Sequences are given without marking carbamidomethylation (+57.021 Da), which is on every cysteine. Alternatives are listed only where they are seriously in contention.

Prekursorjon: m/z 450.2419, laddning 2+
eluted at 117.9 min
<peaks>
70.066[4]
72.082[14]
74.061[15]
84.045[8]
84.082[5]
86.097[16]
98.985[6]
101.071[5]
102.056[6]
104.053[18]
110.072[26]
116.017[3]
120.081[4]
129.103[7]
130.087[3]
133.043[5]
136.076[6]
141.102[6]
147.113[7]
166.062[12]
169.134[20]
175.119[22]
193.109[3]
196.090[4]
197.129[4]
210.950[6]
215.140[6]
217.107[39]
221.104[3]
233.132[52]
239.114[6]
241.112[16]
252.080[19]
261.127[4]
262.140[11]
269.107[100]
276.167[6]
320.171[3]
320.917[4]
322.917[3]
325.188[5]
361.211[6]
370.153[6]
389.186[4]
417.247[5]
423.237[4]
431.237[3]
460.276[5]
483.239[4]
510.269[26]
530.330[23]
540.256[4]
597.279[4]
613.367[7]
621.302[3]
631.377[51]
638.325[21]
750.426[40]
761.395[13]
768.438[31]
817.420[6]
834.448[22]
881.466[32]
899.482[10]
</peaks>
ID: MHTLIER
Probability: 0.98
Elemental formula: C38H66N12O11S; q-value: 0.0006; Protein: Phenylalanine--tRNA ligase alpha subunit (pheS, P56146); Location: 1-7; Measured neutral mass: 898.469 Da
Fragment ions:
74.061: imm(T)
84.045: imm(E-H2O)
86.097: imm(L/I)
102.056: imm(E)
104.053: imm(M)
110.072: imm(H)
175.119: y1
197.129: int(TL-H2O)
215.140: int(TL)
221.104: int(HT-H2O)
239.114: int(HT)
241.112: a2
269.107: b2
370.153: b3
417.247: y3
483.239: b4
530.330: y4
613.367: y5-H2O
631.377: y5
750.426: y6-H2O
768.438: y6
899.482: parent
Another precursor seems to contribute: RYYGGCEVVDK/3 at m/z 449.21, with y1 147.113, y2 262.140, b2 320.171, y3 361.211, y4 460.276, b4 540.256, b5 597.279

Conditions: Experimental condition: organism: Helicobacter pylori. Protease used: trypsin.